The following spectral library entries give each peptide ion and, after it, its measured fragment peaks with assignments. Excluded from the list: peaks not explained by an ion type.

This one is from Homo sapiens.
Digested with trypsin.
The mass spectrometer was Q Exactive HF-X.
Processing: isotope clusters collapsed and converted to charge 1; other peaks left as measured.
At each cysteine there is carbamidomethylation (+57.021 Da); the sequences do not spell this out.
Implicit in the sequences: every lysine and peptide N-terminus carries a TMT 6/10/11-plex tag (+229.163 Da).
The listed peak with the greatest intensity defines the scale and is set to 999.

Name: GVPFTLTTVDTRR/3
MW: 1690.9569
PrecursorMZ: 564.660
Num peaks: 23
112.087 83 imm(R-NH3)
120.081 937 imm(F)
158.092 53 y1-NH3
175.119 409 y1
216.637 246 y3 2+
230.170 999 whole tag
287.193 127 b1
358.265 159 a2
386.260 810 b2
415.241 67 y3-NH3
432.267 117 y3
530.267 61 y4-NH3
602.388 104 a4
630.382 361 b4
703.435 59 a5
713.420 182 b5-H2O
730.385 61 y6-NH3
731.430 327 b5
747.411 79 y6
831.432 68 y7-NH3
844.513 38 b6
848.458 47 y7
944.514 37 y8-NH3
Match confidence: almost certain

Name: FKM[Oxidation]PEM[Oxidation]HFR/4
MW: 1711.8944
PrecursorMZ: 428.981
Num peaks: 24
102.055 20 imm(E)
110.071 417 imm(H)
112.087 19 imm(R-NH3)
120.081 109 imm(F)
158.092 43 y1-NH3
175.119 239 y1
230.127 158 y3 2+
230.170 415 whole tag
305.162 51 y2-NH3
322.188 355 y2
349.244 144 a1
377.239 60 b1
442.219 25 y3-NH3
459.246 254 y3
542.283 366 y4-CH4SO
606.281 45 y4
671.326 41 y5-CH4SO
706.501 279 a2
734.496 999 b2
768.379 118 y6-CH4SO
817.534 445 b3-CH4SO
881.532 297 b3
1043.630 367 b5-CH4SO
1107.632 51 b5
Match confidence: almost certain

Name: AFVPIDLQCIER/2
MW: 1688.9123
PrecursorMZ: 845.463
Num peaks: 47
101.071 39 imm(Q)
112.087 30 imm(R-NH3)
120.081 124 imm(F)
133.043 45 imm(C(cam))
158.092 37 y1-NH3
175.119 389 y1
183.149 72 internal-PI-CO
197.129 23 internal-VP
211.144 37 internal-PI
229.118 26 internal-ID
230.170 721 whole tag
242.150 158 internal-LQ
246.127 56 internal-CI-CO
273.212 216 a1
274.122 35 internal-CI
287.135 51 y2-NH3
289.097 36 internal-QC
301.207 521 b1
304.161 34 y2
326.171 200 internal-PID
402.181 59 internal-LQC
417.245 31 y3
420.281 261 a2
439.255 49 internal-PIDL
448.276 999 b2
519.350 270 a3
547.345 727 b3
560.250 44 y4-NH3
567.314 77 internal-PIDLQ
577.277 40 y4
688.307 29 y5-NH3
705.335 44 y5
727.346 34 internal-PIDLQC
757.482 59 b5
801.391 23 y6-NH3
818.419 765 y6
872.509 315 b6
916.419 23 y7-NH3
933.444 75 y7
985.593 73 b7
1046.529 38 y8
1113.651 69 b8
1126.556 64 y9-NH3
1143.583 919 y9
1242.650 156 y10
1389.718 215 y11
1689.922 999 p
Match confidence: almost certain

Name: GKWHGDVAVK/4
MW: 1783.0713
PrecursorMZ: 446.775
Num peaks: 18
110.071 281 imm(H)
230.170 171 whole tag
310.114 16 internal-HGD
376.276 308 y1
470.272 26 b9 3+
475.344 193 y2
546.382 140 y3
616.455 16 a2
644.449 25 b2
802.533 89 a3
830.529 71 b3
939.592 507 a4
967.588 153 b4
1024.609 105 b5
1139.636 999 b6
1210.710 94 a7
1238.705 49 b7
1309.742 14 b8
Match confidence: almost certain